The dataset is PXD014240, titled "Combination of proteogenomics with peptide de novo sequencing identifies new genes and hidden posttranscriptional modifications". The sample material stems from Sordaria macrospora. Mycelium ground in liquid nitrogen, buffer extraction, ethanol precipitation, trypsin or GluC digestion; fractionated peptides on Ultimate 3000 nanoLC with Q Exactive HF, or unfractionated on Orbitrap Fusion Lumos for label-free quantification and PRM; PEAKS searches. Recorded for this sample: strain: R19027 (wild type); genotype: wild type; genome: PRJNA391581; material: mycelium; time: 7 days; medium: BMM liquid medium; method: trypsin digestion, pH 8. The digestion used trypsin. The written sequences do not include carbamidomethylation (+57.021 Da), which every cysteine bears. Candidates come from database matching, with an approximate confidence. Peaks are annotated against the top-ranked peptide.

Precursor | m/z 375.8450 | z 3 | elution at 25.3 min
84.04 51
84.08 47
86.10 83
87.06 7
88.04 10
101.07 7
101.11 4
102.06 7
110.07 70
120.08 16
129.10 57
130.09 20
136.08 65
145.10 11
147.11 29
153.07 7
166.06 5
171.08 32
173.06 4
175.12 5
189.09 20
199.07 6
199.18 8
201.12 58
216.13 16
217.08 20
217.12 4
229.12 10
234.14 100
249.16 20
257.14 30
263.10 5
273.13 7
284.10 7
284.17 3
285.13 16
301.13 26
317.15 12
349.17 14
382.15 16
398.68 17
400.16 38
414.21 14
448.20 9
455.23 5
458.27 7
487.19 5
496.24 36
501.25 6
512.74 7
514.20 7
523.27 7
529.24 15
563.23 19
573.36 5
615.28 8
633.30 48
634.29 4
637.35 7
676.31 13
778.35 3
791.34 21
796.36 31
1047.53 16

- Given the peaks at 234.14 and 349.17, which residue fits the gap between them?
  gap=115.03; residue=aspartate (D); residue mass=115.03

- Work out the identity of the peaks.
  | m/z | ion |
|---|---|
| 147.11 | y(1) +K |
| 234.14 | y(2) +S |
| 349.17 | y(3) +D |
| 496.24 | y(4) +F |
| 633.30 | y(5) +H |
| 317.15 | y(5)(2+) |
| 796.36 | y(6) +Y |
| 398.68 | y(6)(2+) |
| 455.23 | y(7)(2+) +L |
| 512.74 | y(8)(2+) +D |
| 217.08 | b(2) +TD |
| 129.10 | y(1)-H2O |
| 130.09 | y(1)-NH3 |
| 216.13 | y(2)-H2O |
| 217.12 | y(2)-NH3 |
| 778.35 | y(6)-H2O |
| 199.07 | b(2)-H2O |
| 189.09 | a(2) |
| 201.12 | internal-DL-CO |
| 229.12 | internal-DL |
| 257.14 | internal-HF-CO |
| 263.10 | internal-FD |
| 273.13 | internal-YH-CO |
| 285.13 | internal-HF |
| 301.13 | internal-YH |
| 400.16 | internal-HFD |
| 414.21 | internal-LYH |
| 448.20 | internal-YHF |
| 487.19 | internal-HFDS |
| 529.24 | internal-DLYH |
| 563.23 | internal-YHFD |
| 84.08 | immonium K-NH3 |
| 86.10 | immonium L/I |
| 88.04 | immonium D |
| 101.11 | immonium K |
| 110.07 | immonium H |
| 120.08 | immonium F |
| 136.08 | immonium Y |

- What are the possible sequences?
  TDLYHFDSK
Probability correct: 99%
Alternative assignments: n/a